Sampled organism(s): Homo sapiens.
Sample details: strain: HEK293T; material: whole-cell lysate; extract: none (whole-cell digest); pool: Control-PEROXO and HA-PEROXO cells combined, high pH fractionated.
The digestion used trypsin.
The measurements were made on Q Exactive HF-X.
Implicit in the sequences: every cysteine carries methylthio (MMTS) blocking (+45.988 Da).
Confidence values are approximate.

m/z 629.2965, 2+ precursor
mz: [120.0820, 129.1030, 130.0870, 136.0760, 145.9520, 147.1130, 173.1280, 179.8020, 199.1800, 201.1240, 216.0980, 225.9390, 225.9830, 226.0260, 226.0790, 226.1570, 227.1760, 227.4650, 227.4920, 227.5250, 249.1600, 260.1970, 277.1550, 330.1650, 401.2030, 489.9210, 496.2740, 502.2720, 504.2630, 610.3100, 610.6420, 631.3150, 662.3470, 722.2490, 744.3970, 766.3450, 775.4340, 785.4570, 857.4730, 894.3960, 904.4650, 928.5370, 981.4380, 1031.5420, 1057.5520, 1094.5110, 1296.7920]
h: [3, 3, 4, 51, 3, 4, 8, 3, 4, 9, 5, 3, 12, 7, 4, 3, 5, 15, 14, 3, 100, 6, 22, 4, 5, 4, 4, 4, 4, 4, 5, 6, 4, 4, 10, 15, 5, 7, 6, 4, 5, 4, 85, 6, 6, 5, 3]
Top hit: YISQCIDEIK
Probability correct: 99%
Modifications: only the fixed ones
Elemental formula: C54H88N12O18S2
Calculated mass: 1256.5781 Da
Error: +0.3 ppm
Intensity explained: 65%
Bond coverage: 7 of 9
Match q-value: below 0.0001
Source protein: AP-3 complex subunit delta-1 (AP3D1, O14617)
Order not fixed by the main ion series: C5-I6, D7-E8
What each peak is:
a2: 249.1600
y8: 981.4380
Y immonium: 136.0760
b2: 277.1550
y6: 766.3450
internal-IS: 201.1240
internal-IS-CO: 173.1280
y2: 260.1970
internal-SQ: 216.0980
y9: 1094.5110
y4: 504.2630
y7: 894.3960
y1: 147.1130
y1-NH3: 130.0870
y1-H2O: 129.1030